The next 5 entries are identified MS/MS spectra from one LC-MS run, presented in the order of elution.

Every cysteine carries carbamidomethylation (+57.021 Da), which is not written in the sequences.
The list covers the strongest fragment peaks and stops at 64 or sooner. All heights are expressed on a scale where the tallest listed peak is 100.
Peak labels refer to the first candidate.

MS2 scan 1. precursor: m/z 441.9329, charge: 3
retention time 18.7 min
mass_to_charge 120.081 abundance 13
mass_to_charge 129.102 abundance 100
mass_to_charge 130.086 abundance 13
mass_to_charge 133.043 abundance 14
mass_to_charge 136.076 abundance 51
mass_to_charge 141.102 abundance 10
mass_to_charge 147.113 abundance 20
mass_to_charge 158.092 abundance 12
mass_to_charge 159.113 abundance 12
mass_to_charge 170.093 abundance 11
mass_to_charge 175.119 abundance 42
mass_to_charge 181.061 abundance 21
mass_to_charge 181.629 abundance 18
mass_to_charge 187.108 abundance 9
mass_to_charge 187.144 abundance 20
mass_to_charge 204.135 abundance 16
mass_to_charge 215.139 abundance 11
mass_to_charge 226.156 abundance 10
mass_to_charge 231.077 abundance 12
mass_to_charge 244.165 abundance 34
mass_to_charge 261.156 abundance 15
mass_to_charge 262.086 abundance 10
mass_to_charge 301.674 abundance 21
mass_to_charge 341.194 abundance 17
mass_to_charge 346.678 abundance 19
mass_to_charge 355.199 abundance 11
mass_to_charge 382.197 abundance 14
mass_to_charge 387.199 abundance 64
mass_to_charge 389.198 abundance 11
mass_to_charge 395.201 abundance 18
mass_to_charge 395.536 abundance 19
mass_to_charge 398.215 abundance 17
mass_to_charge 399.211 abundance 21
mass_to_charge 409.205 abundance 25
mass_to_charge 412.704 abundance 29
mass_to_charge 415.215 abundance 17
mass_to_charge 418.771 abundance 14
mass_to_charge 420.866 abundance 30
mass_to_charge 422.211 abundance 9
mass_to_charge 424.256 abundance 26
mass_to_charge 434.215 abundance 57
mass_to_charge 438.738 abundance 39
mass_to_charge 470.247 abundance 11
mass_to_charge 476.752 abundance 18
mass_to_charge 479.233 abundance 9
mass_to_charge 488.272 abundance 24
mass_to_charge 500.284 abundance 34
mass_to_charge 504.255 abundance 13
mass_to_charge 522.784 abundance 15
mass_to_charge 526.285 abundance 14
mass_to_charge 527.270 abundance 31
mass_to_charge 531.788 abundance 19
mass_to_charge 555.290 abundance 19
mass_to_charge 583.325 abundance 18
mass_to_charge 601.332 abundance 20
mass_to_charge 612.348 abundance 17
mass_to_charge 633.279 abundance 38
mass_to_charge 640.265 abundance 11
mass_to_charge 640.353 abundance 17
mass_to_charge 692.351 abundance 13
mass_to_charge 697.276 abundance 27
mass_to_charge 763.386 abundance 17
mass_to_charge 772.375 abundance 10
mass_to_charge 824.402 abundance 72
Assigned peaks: y1-H2O = 129.102 | y1-NH3 = 130.086 | y1 = 147.113 | y2 = 261.156 | b3-H2O = 341.194 | y7^2 = 418.771 | b4-H2O = 470.247 | b5-H2O = 583.325 | b5 = 601.332
Candidates, best first: {"KVMELLVHLNK": 0.90}

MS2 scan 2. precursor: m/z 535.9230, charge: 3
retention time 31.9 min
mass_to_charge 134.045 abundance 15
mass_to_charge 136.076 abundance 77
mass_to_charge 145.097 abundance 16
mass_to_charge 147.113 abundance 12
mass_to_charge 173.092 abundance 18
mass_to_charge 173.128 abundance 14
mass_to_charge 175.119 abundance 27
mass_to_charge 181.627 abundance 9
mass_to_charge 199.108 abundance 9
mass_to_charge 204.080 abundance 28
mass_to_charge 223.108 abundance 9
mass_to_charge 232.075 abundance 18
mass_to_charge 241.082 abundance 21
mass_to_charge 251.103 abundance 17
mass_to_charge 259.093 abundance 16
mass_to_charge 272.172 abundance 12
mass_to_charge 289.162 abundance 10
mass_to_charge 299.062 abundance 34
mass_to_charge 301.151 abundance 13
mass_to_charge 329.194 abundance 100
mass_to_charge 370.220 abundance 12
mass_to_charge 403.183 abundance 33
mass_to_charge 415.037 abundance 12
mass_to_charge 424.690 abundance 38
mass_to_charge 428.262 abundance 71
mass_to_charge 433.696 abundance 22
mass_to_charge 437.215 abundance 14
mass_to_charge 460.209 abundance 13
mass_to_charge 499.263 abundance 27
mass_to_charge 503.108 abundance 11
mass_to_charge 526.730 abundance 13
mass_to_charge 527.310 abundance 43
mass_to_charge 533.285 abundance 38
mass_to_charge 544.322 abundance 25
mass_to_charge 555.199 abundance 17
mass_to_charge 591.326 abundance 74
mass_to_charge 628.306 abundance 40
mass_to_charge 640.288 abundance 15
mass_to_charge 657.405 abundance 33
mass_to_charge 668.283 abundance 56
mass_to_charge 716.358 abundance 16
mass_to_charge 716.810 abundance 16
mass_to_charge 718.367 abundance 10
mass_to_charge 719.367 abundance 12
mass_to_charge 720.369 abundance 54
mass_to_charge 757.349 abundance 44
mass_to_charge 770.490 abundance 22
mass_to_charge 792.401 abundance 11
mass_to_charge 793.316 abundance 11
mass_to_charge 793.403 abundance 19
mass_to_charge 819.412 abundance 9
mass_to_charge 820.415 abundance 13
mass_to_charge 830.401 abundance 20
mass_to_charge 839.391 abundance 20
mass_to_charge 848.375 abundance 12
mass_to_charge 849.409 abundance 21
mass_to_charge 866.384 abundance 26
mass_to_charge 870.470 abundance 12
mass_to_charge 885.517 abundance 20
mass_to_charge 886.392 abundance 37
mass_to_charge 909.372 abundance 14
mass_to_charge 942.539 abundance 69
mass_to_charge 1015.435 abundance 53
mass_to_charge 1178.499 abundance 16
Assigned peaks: immonium Y = 136.076 | y1 = 175.119 | EE-H2O internal = 241.082 | EE internal = 259.093 | y2 = 272.172 | y3 = 329.194 | b4 = 370.220 | y4 = 428.262 | b5 = 499.263 | y5 = 591.326 | b6 = 628.306 | y6 = 720.369 | b7 = 757.349 | y7 = 849.409 | b8 = 886.392 | b9 = 1015.435 | b10 = 1178.499
Candidates, best first: {"GRGVEEEEEYVGPR": 0.99}
Apparently also in the isolation window: KGDIIQLQR [z=2] - b3 = 301.151 | y4 = 544.322 | y5 = 657.405 | y6 = 770.490 | y7 = 885.517 | y8 = 942.539

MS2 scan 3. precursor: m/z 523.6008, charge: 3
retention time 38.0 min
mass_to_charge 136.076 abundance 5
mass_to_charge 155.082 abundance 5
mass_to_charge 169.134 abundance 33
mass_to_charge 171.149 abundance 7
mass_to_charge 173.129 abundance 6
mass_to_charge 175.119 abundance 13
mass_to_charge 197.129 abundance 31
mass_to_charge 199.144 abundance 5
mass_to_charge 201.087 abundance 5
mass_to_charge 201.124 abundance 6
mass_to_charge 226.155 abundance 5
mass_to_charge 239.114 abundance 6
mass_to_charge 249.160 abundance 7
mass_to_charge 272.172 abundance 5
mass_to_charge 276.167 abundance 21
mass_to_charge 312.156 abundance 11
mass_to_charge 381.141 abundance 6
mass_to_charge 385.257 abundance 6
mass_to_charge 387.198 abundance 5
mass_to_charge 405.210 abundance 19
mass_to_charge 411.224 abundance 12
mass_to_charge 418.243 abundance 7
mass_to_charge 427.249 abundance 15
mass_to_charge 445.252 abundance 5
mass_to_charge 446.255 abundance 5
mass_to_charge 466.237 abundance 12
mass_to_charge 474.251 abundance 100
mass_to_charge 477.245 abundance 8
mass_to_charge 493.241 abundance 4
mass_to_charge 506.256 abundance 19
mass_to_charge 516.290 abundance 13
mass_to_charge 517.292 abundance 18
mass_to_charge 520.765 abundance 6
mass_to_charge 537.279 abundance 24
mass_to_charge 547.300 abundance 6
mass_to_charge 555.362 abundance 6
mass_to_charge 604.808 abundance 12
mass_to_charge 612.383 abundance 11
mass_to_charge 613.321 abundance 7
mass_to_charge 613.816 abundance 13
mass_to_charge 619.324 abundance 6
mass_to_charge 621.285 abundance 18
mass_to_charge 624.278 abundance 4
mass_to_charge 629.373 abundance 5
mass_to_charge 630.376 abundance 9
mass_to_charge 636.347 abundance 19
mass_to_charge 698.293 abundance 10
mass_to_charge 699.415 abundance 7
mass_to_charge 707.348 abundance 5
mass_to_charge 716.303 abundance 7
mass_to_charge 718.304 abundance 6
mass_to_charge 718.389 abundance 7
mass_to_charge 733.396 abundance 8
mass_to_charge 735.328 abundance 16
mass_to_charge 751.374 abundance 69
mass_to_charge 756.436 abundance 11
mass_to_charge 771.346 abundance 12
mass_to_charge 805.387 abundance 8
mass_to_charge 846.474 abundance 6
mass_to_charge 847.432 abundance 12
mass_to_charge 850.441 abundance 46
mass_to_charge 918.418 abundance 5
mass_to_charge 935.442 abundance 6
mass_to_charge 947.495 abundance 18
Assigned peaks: y1 = 175.119 | b2 = 239.114 | y2 = 272.172 | y3 = 385.257 | y9-H2O^2 = 418.243 | y9^2 = 427.249 | y5 = 555.362 | y6 = 612.383 | b7-H2O = 698.293 | y7 = 699.415 | b7 = 716.303 | y8 = 756.436
Candidates, best first: {"THTMTGSPGSGGLLPR": 0.90}
Apparently also in the isolation window: VPVDVAYQR [z=2] - b2 = 197.129 | b4 = 411.224 | y4 = 537.279 | y5 = 636.347 | y6 = 751.374 | y7 = 850.441 | y8 = 947.495

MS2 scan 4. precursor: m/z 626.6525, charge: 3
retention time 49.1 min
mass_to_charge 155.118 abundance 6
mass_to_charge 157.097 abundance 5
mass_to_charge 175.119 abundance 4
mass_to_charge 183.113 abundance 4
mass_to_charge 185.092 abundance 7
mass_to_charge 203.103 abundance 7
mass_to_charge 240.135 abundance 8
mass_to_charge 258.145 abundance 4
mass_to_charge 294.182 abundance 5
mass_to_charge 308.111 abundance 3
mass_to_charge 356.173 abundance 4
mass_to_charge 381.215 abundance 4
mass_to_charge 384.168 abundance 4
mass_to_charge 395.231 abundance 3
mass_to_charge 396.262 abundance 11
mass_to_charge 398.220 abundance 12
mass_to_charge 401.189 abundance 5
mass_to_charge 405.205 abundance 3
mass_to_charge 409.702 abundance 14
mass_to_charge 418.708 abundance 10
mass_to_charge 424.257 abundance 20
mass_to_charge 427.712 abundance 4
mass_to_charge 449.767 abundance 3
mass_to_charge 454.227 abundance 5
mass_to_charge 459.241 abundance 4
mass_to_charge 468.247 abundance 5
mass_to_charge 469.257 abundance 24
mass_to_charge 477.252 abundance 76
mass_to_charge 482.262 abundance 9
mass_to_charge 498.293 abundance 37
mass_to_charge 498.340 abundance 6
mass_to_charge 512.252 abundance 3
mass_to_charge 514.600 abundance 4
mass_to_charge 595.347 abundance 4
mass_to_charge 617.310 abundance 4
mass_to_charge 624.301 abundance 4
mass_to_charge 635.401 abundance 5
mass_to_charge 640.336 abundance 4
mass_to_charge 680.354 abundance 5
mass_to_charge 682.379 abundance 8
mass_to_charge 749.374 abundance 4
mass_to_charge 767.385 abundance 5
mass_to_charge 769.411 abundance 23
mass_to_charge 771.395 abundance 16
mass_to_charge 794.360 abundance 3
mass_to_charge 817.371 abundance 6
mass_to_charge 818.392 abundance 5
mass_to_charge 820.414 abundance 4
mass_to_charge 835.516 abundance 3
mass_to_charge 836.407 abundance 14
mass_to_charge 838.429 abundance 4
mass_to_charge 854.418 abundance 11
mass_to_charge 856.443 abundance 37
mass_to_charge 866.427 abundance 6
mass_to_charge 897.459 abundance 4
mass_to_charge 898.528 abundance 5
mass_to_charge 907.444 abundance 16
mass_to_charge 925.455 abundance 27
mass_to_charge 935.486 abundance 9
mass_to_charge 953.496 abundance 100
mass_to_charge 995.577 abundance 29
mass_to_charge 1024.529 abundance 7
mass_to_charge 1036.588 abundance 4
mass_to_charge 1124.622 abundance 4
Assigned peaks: PS-CO internal = 157.097 | PS internal = 185.092 | y2 = 294.182 | FHA internal = 356.173 | y3 = 395.231 | b3 = 398.220 | b8-H2O^2 = 418.708 | b8^2 = 427.712 | b9-H2O^2 = 454.227 | y9-H2O^2 = 468.247 | b4 = 469.257 | y9^2 = 477.252 | y4 = 482.262 | y5 = 595.347 | b6 = 680.354 | y6 = 682.379 | b7-H2O = 749.374 | b7 = 767.385 | y7 = 769.411 | b8-H2O = 836.407 | y8-H2O = 838.429 | b8 = 854.418 | y8 = 856.443 | b17^2 = 866.427 | a9 = 897.459 | b9-H2O = 907.444 | b9 = 925.455 | y9-H2O = 935.486 | y9 = 953.496 | y10 = 1024.529
Candidates, best first: {"IFHAPNSSAPSSSLSTFK": 0.99}

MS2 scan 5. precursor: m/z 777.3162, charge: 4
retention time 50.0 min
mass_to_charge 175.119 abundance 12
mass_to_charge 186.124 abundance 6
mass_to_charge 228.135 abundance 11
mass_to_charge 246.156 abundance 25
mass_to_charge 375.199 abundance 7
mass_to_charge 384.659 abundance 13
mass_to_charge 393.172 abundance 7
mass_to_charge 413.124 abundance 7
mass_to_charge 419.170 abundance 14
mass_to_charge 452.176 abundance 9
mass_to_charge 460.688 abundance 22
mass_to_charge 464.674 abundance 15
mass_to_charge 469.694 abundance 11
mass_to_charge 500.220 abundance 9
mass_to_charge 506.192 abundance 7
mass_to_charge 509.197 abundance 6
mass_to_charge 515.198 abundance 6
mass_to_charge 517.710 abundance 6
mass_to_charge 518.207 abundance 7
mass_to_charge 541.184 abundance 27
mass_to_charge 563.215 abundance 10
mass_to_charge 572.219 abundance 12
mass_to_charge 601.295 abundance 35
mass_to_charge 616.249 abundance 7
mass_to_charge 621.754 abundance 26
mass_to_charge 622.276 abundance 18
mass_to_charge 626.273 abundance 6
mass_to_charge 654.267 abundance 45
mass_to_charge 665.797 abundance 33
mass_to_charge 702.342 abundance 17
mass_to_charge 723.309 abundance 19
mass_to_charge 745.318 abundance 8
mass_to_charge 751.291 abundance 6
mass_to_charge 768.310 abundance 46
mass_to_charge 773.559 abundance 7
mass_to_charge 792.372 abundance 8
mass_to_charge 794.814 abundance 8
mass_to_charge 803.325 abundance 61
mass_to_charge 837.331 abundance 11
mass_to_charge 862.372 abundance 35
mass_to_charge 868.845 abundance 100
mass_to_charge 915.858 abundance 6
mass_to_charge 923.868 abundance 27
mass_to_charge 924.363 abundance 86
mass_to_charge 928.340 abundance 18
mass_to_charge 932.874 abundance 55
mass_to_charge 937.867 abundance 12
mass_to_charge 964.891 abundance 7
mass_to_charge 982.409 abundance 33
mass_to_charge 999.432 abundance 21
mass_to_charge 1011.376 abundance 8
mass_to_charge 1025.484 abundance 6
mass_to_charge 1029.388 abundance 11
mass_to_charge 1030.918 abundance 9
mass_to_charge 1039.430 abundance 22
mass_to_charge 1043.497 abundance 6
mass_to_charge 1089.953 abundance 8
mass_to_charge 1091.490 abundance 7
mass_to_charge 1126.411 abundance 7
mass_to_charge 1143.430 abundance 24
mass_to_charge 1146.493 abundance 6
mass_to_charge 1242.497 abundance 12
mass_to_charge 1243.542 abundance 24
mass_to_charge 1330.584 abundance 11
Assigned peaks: y1 = 175.119 | IN internal = 228.135 | y2 = 246.156 | y3 = 375.199 | b7^2 = 384.659 | b3 = 413.124 | b8^2 = 464.674 | y8^2 = 500.220 | b9-H2O^2 = 506.192 | b9^2 = 515.198 | b5 = 541.184 | b10-H2O^2 = 563.215 | b10^2 = 572.219 | y5 = 601.295 | b11^2 = 621.754 | y10^2 = 622.276 | a6 = 626.273 | b6 = 654.267 | y11^2 = 665.797 | y6 = 702.342 | y12^2 = 723.309 | b7 = 768.310 | y13-NH3^2 = 794.814 | y13^2 = 803.325 | y7 = 862.372 | y14^2 = 868.845 | y15-H2O^2 = 923.868 | y15-NH3^2 = 924.363 | b8 = 928.340 | y15^2 = 932.874 | y16^2 = 982.409 | y8 = 999.432 | b9-H2O = 1011.376 | b9 = 1029.388 | y17-NH3^2 = 1030.918 | y17^2 = 1039.430 | y18^2 = 1089.953 | b10-NH3 = 1126.411 | b10 = 1143.430 | y9 = 1146.493 | b11 = 1242.497 | y10 = 1243.542 | y11 = 1330.584
Candidates, best first: {"CDHGAINCTNVQMCDSPFHCTPEEAR": 0.99}

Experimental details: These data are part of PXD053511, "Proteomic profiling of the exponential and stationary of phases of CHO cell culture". The biological material was derived from Cricetulus griseus. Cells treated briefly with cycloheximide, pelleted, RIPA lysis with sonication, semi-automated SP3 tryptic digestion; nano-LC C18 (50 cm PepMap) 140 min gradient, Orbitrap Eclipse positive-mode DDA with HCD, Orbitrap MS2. Recorded for this sample: strain: CHO-K1GS (non-antibody producing); material: cell pellet; medium: CD FortiCHO with 4 mM L-glutamine; treatment: cycloheximide before harvest; dose: 100 µg/ml for 5 min; time: 96 h (exponential phase). Digestion of the proteins employed trypsin. Acquisition details: instrument Orbitrap Eclipse, fragmentation HCD.